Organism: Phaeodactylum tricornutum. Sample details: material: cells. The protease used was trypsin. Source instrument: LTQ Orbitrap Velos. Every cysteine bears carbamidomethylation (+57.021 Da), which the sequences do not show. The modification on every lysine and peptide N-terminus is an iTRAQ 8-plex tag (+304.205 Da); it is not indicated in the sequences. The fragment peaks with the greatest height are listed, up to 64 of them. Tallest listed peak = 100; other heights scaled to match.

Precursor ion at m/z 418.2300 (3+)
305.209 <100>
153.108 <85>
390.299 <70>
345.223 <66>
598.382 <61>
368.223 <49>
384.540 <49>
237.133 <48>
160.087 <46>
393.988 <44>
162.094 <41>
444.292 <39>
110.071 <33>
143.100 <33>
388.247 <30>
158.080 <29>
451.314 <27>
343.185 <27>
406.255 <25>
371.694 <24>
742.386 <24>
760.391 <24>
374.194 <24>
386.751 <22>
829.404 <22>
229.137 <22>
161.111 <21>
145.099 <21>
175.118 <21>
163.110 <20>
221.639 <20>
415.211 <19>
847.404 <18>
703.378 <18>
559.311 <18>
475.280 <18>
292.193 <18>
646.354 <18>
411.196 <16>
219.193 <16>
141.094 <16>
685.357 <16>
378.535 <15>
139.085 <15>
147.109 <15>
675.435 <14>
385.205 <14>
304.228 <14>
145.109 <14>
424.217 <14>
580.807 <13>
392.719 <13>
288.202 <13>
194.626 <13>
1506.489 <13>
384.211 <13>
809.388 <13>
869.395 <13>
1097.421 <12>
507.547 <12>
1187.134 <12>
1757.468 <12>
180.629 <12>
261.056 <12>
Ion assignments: 175.12 = y1 | 288.20 = y2 | 345.22 = y3 | 444.29 = y4 | 559.31 = y5 | 646.35 = y6 | 703.38 = y7 | 760.39 = y8 | 424.22 = y9²⁺ | 406.26 = b1 | 809.39 = b6 | 685.36 = y7-H2O | 343.19 = y7-H2O²⁺ | 742.39 = y8-H2O | 371.69 = y8-H2O²⁺ | 829.40 = y9-H2O | 415.21 = y9-H2O²⁺ | 475.28 = b2-H2O | 385.21 = internal-DVGI | 305.21 = intact tag
Plausible peptides:
1. TSGGSDVGIR, probability 99%
Elemental formula: C44[13C]7H89N16[15N]O19 | Precursor error: -3.5 ppm | Matched intensity: 32% | Observed mass: 1251.668 Da | Stretches of unproven order: none